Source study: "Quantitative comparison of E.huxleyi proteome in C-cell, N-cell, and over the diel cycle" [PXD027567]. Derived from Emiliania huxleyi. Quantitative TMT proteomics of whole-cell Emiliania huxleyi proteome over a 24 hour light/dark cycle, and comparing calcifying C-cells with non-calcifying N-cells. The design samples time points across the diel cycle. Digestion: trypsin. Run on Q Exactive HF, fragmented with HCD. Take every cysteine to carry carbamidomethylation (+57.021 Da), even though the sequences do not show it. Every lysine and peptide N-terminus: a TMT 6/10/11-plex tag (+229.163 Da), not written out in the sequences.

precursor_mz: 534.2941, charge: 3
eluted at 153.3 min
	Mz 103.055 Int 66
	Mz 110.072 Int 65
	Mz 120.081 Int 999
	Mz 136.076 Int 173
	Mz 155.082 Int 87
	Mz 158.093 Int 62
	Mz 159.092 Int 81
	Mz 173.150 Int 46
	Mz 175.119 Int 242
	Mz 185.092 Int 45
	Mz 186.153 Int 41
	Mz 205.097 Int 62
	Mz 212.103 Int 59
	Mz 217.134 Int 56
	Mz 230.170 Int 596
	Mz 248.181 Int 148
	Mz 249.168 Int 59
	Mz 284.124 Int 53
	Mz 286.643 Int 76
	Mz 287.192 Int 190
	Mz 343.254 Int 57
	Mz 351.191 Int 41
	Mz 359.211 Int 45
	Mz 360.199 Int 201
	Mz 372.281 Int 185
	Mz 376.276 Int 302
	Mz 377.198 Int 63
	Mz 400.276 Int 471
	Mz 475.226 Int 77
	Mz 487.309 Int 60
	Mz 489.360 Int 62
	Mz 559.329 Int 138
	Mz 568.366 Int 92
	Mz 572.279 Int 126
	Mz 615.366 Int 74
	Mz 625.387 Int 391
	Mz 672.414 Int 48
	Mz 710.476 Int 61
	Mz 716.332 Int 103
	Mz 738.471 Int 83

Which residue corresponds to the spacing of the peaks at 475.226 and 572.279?
Measured gap 97.053 versus residue mass 97.053: a match to proline (P).

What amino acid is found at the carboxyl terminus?
It is arginine (R).

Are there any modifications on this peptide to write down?
No, none to report.

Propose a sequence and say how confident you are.
GIPAGLFGSPDNAR
Probability correct: 99%

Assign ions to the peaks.
y1 +R = 175.119; y3 +NA = 360.199; y4 +D = 475.226; y5 +P = 572.279; y5++ = 286.643; y7 +GS = 716.332; b1 +G = 287.192; b2 +I = 400.276; b4 +PA = 568.366; b5 +G = 625.387; b6 +L = 738.471; y1-NH3 = 158.093; a2 = 372.281; a6 = 710.476; internal SP = 185.092; internal FG = 205.097; immonium F = 120.081; tag ion = 230.170

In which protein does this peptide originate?
Uncharacterized protein (EMIHUDRAFT_467805, R1FJD6), residues 246 to 259.

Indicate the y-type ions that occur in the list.
y1, y3, y4, y5 and y7.